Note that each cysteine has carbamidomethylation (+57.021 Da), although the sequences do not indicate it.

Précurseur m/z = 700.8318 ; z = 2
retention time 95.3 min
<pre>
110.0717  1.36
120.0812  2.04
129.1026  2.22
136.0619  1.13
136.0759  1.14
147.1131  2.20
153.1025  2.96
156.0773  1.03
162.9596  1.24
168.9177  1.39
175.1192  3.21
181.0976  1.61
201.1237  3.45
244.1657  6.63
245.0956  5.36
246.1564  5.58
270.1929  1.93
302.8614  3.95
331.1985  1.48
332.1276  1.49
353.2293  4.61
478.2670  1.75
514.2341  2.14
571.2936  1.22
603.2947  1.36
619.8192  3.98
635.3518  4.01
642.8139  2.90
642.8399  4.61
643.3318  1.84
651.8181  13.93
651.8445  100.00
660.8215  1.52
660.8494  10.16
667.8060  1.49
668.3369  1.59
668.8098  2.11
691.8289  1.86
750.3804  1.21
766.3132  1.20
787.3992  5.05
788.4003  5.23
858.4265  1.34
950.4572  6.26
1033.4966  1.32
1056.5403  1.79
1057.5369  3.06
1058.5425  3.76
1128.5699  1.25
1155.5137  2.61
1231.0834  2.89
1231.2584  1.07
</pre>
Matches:
1) RLT[Phospho]AEDLFEAR - very strong, 99%
Modified residues: phosphorylation on T3; Theoretical neutral mass: 1399.6497 Da; Precursor error: -0.5 ppm; Share of listed intensity explained: 58%; Bond coverage: 6 of 10; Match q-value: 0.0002; Protein: Plectin (PLEC, Q15149); Location: 3783-3793; Neutral mass: 1399.649 Da; Residues the ladder does not order: R1-L2, A4-E5, L7-E9
Assignments: Imm-F (120.08), y1 (175.12), y2 (246.16), b2 (270.19), b3-H3PO4 (353.23), y5 (635.35), p-H3PO4^2 (651.84), b6-H3PO4 (668.34), p-H2O^2 (691.83), y6 (750.38), b6 (766.31), y8 (950.46), y9-H3PO4 (1033.50), b9-H3PO4 (1057.54), b9-H3PO4 13C (1058.54), b10-H3PO4 (1128.57), b9 (1155.51)

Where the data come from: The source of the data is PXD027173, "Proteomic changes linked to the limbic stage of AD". Taxon: Homo sapiens. Peptides were produced with trypsin as the protease. Precursors were fragmented using HCD; instrument: Q Exactive HF.